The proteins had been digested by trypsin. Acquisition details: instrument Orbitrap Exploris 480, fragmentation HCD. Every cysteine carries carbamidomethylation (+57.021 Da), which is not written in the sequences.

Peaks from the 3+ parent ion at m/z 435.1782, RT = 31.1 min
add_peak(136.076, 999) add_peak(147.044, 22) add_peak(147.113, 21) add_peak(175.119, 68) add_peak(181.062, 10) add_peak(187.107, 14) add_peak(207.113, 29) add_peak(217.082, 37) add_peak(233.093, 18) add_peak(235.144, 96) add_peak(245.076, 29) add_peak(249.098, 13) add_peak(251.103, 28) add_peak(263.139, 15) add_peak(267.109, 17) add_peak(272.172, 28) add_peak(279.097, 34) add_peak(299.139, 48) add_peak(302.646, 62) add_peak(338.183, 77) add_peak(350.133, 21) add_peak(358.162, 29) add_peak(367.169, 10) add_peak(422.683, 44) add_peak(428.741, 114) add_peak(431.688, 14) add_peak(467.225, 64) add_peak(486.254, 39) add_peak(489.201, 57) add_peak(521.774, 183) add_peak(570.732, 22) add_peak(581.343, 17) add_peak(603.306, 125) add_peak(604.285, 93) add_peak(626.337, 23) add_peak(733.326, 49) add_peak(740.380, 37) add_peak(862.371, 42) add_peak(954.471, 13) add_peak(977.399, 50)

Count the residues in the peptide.
Residue count: 9.

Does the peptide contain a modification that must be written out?
No modification to report.

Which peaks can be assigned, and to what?
175.119 -> y1, 338.183 -> y2, 467.225 -> y3, 604.285 -> y4, 302.646 -> y4++, 733.326 -> y5, 367.169 -> y5++, 862.371 -> y6, 431.688 -> y6++, 977.399 -> y7, 489.201 -> y7++, 570.732 -> y8++, 358.162 -> y5-H2O++, 422.683 -> y6-H2O++, 299.139 -> a2, 217.082 -> internal DE-CO, 245.076 -> internal DE, 249.098 -> internal EH-H2O, 251.103 -> internal YD-CO, 267.109 -> internal EH, 279.097 -> internal YD, 136.076 -> Y immonium

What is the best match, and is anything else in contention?
YYDEEHEYR
How sure: 99%